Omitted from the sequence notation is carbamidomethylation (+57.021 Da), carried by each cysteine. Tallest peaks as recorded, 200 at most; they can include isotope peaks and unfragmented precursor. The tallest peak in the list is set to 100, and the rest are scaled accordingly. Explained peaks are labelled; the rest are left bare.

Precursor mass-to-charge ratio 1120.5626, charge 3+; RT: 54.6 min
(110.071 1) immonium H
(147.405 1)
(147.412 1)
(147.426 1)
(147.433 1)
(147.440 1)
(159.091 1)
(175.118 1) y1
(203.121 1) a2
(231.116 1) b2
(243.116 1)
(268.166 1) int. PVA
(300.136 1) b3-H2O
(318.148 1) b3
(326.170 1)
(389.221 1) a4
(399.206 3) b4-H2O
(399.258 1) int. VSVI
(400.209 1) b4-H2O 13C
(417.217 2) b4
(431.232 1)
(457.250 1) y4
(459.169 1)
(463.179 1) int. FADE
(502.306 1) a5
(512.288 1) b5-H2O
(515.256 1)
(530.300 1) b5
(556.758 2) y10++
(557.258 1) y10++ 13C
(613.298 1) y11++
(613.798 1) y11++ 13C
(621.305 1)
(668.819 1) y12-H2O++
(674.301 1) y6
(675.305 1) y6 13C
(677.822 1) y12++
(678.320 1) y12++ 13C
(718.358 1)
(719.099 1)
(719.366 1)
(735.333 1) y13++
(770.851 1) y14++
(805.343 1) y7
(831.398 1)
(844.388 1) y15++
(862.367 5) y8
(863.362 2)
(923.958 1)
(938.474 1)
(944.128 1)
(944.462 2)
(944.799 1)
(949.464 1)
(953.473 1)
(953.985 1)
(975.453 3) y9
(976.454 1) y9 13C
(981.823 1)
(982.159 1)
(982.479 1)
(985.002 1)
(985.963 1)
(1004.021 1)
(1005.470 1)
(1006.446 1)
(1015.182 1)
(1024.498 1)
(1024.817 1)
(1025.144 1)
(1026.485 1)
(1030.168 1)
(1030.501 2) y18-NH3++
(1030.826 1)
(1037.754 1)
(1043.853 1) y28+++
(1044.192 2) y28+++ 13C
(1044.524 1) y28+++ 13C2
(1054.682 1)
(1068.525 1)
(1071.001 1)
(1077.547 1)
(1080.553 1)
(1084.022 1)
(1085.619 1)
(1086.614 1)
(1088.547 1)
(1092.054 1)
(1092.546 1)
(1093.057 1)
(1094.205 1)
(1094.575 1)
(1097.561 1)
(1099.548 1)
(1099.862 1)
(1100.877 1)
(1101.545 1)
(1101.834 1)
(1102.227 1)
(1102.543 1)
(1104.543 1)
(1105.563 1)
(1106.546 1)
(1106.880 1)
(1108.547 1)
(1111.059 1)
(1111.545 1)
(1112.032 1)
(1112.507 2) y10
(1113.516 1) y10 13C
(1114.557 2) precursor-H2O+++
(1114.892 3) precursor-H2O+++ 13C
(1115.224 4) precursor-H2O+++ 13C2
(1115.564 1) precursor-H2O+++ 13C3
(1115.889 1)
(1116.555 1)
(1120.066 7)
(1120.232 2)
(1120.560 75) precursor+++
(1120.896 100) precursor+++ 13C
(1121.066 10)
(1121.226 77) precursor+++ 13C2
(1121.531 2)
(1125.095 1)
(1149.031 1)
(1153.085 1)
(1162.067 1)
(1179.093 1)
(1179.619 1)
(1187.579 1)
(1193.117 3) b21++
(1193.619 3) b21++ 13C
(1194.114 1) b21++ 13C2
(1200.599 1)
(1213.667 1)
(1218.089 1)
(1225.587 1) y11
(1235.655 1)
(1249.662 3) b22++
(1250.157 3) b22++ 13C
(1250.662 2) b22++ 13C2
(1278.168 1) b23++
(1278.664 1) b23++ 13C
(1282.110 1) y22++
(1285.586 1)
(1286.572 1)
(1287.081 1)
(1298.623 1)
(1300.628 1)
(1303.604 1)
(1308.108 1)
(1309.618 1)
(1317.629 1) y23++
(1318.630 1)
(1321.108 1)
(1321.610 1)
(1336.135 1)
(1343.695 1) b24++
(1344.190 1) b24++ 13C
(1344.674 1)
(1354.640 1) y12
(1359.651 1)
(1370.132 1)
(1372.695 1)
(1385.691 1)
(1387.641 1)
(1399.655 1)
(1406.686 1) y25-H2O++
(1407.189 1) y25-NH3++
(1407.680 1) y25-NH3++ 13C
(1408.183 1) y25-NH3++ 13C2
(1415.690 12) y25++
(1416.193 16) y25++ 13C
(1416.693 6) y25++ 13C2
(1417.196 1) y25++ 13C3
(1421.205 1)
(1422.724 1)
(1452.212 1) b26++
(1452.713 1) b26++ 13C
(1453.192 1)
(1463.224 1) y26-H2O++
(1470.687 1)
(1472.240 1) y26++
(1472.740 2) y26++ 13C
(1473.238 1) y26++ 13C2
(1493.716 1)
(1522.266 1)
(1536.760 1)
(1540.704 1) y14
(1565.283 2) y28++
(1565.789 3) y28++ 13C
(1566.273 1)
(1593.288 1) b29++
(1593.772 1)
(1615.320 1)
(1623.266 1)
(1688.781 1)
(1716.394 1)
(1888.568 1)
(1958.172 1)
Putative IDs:
1) MVSVIPVAESRNLYIFADELHLGMGCPANR, 99%
Formula: C147H235N41O43S3; Precursor mass error: +1.0 ppm; Matched intensity: 82%; Cleavages seen: 18 of 29; Residues the ladder does not order: M1-V2, P6-V7, E9-I15, G25-C26, P27-N29

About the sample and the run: Recorded for this sample: run type: standard. The data were collected using HCD fragmentation. Material: synthetic peptides.